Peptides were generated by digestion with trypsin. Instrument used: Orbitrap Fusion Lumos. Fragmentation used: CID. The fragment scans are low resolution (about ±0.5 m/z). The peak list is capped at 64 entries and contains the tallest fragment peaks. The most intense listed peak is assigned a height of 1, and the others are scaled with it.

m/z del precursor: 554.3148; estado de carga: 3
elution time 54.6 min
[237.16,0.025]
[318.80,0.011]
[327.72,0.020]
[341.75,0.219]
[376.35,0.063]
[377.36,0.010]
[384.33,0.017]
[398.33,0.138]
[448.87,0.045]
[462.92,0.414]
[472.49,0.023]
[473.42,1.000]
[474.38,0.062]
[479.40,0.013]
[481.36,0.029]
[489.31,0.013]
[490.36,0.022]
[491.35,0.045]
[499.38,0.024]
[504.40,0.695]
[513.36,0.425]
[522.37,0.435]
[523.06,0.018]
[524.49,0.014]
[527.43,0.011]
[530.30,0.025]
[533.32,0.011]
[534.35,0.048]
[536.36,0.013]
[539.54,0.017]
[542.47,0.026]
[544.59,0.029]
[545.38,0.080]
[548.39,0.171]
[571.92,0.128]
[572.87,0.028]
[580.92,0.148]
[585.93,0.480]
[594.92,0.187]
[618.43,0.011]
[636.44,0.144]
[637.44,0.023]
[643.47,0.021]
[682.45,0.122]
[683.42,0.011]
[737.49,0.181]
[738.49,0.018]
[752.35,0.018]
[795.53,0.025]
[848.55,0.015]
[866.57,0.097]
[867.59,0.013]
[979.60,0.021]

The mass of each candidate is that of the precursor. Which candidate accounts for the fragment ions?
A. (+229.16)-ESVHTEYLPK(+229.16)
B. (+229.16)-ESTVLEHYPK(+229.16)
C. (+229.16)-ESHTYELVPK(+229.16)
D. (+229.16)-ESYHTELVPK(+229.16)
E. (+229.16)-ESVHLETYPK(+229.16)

It's E: (+229.16)-ESVHLETYPK(+229.16). Count the b and y ions that match: 11 for A, 8 for B, 9 for C, 7 for D and 18 for E.

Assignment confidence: 99%
Labelled peaks:
y2 473.42
b7-H2O 2+ 504.40
b8-H2O 2+ 585.93
b7 2+ 513.36
b6 2+ 462.92
b4 2+ 341.75
b8 2+ 594.92
y4 737.49
parent-H2O 3+ 548.39
y3 636.44
b5 2+ 398.33
b4 682.45
y5 866.57
b3 545.38
y1 376.35
y2 iso1 474.38
y6-H2O 2+ 481.36
b5 795.53
y2 2+ 237.16
y3 iso1 637.44
y6 2+ 490.36
y6 979.60
y4 iso1 738.49
y5 iso1 867.59
b4 iso1 683.42
y1 iso1 377.36